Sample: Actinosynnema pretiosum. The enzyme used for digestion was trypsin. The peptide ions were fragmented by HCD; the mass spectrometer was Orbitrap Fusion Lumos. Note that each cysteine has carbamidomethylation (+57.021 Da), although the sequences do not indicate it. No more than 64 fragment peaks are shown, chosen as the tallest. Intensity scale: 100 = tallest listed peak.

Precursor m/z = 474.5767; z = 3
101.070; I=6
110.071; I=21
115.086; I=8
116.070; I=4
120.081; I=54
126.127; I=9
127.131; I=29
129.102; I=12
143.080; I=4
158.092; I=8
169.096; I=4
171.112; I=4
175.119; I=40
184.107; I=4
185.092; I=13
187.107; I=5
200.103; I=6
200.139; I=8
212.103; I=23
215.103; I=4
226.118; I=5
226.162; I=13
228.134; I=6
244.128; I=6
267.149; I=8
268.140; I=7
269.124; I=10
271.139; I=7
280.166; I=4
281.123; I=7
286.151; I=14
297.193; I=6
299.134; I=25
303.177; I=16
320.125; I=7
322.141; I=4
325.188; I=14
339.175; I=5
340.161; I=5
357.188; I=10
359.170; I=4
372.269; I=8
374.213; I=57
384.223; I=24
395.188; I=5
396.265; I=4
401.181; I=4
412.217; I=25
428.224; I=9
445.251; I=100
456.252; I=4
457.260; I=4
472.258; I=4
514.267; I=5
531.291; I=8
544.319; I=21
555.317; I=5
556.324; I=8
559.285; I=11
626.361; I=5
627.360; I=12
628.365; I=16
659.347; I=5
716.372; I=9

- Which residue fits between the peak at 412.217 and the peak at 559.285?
  They sit 147.068 apart, and that matches phenylalanine (F) (residue mass 147.068).

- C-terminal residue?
  R, arginine.

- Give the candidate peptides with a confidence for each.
  SPNIFFGDVAAQR
Reliability: 99%

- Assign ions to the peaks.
  175.119 y1, 303.177 y2, 374.213 y3, 445.251 y4, 544.319 y5, 659.347 y6, 716.372 y7, 185.092 b2, 299.134 b3, 412.217 b4, 559.285 b5, 158.092 y1-NH3, 286.151 y2-NH3, 357.188 y3-NH3, 428.224 y4-NH3, 281.123 b3-H2O, 395.188 b4-NH3, 271.139 a3, 384.223 a4, 531.291 a5, 115.086 int AA-CO, 143.080 int AA, 171.112 int VA, 184.107 int PN-CO, 187.107 int DV-CO, 200.103 int AQ, 200.139 int NI-CO, 212.103 int PN, 215.103 int DV, 228.134 int NI, 320.125 int FGD, 325.188 int PNI, 101.070 imm Q, 120.081 imm F

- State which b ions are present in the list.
  b2, b3, b4 and b5.